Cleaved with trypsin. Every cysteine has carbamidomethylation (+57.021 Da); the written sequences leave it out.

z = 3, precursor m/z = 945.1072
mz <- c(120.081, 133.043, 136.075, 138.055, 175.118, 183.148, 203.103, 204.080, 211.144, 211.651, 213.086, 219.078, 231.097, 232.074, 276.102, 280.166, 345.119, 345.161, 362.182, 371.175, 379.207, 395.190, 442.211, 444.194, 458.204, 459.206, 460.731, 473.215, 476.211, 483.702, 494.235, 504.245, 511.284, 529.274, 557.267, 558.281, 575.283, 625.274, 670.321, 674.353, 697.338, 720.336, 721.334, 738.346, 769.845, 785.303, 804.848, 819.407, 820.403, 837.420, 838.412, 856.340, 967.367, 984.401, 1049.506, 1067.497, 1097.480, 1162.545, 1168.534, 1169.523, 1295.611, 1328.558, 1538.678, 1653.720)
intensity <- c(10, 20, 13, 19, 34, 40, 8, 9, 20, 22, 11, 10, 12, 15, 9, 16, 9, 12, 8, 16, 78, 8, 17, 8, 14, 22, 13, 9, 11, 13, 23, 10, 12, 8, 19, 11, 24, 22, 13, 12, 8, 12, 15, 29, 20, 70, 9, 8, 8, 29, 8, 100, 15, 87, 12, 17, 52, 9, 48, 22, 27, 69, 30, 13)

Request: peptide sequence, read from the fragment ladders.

In neutral form, the 3+ precursor at m/z 945.1072 has a mass of 2832.300 Da.

Reading from the C-terminal end, the y series starts at water plus a proton (19.018):
y1 175.118: +156.100 = R
y3 379.207: +204.089 = a gap (could be F + G, in either order)
y4 494.235: +115.028 = D
y5 625.274: +131.039 = M
y6 785.303: +160.029 = C(+57.02)
y7 856.340: +71.037 = A
y8 984.401: +128.061 = Q
y9 1097.480: +113.079 = L/I
y10 1168.534: +71.054 = A
y11 1328.558: +160.024 = C(+57.02)
y13 1538.678: +210.120 = a gap (could be L/I + P, in either order)
y14 1653.720: +115.042 = D
Remainder from the last y ion to MH+: 1179.59 = an unresolved gap

b series, N-terminal end first, starting from the mass of a proton (1.007):
b2 219.078: +218.071 = a gap (could be A + M(+15.99), or M + S, in either order)
b3 276.102: +57.024 = G
b5 476.211: +200.109 = a gap (could be L/I + S, or T + V, in either order)
b6 575.283: +99.072 = V
b7 738.346: +163.063 = Y
b8 837.420: +99.074 = V
b10 1067.497: +230.077 = a gap (could be E + T, in either order)
b12 1295.611: +228.114 = a gap (could be D + L/I, or E + V, in either order)

Across the two ladders, b 1067.497 to the complement of y 1653.720: 113.10 = L/I

Combined: {218.071}G{200.109}VYV{230.077}LD{210.120}CALQACMD{204.089}R. These steps give only the mass of each gap. L is written for L/I.

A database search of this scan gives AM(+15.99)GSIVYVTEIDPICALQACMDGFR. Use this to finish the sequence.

218.071 = AM(+15.99) (calculated 218.073)
200.109 = SI (calculated 200.116)
230.077 = TE (calculated 230.090)
210.120 = PI (calculated 210.137)
204.089 = GF (calculated 204.090)
Whole peptide: calculated 2832.295 Da, measured 2832.300.

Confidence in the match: confident, 99%
Matched peaks: 120.081 = Imm-F, 133.043 = Imm-C(cam), 136.075 = Imm-Y, 175.118 = y1, 183.148 = int PI-CO, 203.103 = int TE-CO, 204.080 = int CA-CO, 211.144 = int PI, 213.086 = int DP, 219.078 = b2, 231.097 = int TE, 232.074 = int CA, 276.102 = b3, 345.119 = b4-H2O, 345.161 = int ICA, 362.182 = y3-NH3, 371.175 = int PIC, 379.207 = y3, 442.211 = int PICA, 458.204 = b5-H2O, 459.206 = int TEID, 473.215 = int CALQ, 476.211 = b5, 483.702 = y8-H2O²⁺, 494.235 = y4, 511.284 = b6-CH4SO, 557.267 = b6-H2O, 575.283 = b6, 625.274 = y5, 674.353 = b7-CH4SO, 720.336 = b7-H2O, 738.346 = b7, 769.845 = y13²⁺, 785.303 = y6, 819.407 = b8-H2O, 820.403 = b8-H2O+i, 837.420 = b8, 838.412 = b8+i, 856.340 = y7, 967.367 = y8-NH3, 984.401 = y8, 1049.506 = b10-H2O, 1067.497 = b10, 1097.480 = y9, 1168.534 = y10, 1169.523 = y10+i, 1295.611 = b12, 1328.558 = y11, 1538.678 = y13, 1653.720 = y14